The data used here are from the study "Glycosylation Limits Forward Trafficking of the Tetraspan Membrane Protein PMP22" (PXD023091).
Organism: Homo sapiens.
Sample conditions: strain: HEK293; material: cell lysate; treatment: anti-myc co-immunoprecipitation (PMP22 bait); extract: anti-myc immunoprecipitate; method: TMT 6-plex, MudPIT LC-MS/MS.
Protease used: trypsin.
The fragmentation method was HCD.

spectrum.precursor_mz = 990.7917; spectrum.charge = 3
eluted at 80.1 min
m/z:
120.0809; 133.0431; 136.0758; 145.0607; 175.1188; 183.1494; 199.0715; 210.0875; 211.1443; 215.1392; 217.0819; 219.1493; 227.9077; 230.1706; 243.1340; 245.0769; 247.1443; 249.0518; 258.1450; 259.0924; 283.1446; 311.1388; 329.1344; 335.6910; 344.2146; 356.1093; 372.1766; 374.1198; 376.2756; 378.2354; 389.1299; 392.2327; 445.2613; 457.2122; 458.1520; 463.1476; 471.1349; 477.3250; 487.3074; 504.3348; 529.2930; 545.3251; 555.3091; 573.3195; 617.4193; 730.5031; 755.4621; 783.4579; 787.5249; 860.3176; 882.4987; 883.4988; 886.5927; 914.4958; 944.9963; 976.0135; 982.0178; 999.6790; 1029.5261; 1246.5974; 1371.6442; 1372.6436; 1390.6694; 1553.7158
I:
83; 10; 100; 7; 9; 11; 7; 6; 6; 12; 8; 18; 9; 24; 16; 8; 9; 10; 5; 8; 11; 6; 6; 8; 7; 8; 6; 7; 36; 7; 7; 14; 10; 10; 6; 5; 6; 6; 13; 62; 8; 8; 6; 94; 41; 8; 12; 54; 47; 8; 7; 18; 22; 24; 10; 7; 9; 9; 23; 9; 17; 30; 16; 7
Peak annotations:
376.2756,y1
504.3348,y2
617.4193,y3
730.5031,y4
787.5249,y5
886.5927,y6
999.6790,y7
243.1340,b2
372.1766,b3
860.3176,b7
487.3074,y2-NH3
215.1392,a2
356.1093,internal-EED-H2O
374.1198,internal-EED
389.1299,internal-DGES
120.0809,imm(F)
133.0431,imm(C(cam))
230.1706,cleaved tag
Call: LEEEDEDEEDGESGC(+57.02)TFLVGLIQK(+229.16)
Confidence: strong, 90%
Theoretical neutral mass: 2969.3538 Da | Precursor mass error: -0.2 ppm | Protein's organism: Homo sapiens | Observed mass: 2969.353 Da | Residues whose order the peaks leave open: L1-E2, E4-D7, E8-F17